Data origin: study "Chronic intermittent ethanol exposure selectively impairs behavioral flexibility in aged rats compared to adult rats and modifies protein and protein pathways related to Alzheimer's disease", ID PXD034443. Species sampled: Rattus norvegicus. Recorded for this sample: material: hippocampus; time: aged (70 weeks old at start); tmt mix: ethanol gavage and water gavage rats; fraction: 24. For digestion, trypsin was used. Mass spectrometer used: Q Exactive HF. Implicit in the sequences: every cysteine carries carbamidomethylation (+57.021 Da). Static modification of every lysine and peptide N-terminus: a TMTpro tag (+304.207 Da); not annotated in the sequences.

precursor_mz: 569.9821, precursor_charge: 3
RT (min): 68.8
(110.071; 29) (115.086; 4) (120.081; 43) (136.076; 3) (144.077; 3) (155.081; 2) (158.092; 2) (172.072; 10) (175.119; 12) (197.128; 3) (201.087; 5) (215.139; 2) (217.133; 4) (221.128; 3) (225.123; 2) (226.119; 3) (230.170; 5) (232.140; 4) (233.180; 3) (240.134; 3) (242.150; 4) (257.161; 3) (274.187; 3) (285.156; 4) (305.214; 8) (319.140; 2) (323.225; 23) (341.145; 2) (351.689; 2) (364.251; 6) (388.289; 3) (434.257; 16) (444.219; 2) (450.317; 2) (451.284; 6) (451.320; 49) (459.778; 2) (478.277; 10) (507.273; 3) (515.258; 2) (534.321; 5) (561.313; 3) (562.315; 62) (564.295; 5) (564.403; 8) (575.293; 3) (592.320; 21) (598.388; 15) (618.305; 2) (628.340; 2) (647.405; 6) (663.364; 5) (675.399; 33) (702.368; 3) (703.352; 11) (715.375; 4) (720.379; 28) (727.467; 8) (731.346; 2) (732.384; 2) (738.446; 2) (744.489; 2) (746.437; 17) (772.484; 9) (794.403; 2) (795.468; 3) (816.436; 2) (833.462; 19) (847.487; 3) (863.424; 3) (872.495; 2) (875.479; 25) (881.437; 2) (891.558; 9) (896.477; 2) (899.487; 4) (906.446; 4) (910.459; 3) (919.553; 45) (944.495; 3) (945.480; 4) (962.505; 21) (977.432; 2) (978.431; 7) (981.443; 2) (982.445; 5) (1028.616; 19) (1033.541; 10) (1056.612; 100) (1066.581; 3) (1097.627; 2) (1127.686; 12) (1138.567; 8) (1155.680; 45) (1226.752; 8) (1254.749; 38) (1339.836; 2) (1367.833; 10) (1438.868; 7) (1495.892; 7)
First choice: EQLAELQNGFVR (prob. 99%)
Modified residues: only the fixed ones; Molecular formula: C69[13C]7H123N19[15N]2O23; Theoretical neutral mass: 1706.9276 Da; Precursor error: -1.8 ppm; Bond coverage: 10 of 11; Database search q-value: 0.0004; Protein: Golgin subfamily A member 2 (Golga2, Q62839); Protein positions: 547-558
Peak assignments:
y1: 175.12
y2: 274.19
y4: 478.28
y5: 592.32
y6: 720.38
y7: 833.46
y8: 962.51
y9: 1033.54
b1: 434.26
b2: 562.32
b3: 675.40
b4: 746.44
b5: 875.48
y1-NH3: 158.09
y2-NH3: 257.16
y5-NH3: 575.29
y6-NH3: 703.35
y7-NH3: 816.44
y8-H2O: 944.50
y8-NH3: 945.48
a2: 534.32
a3: 647.41
a5: 847.49
internal-NGF: 319.14
imm(F): 120.08
whole tag: 305.21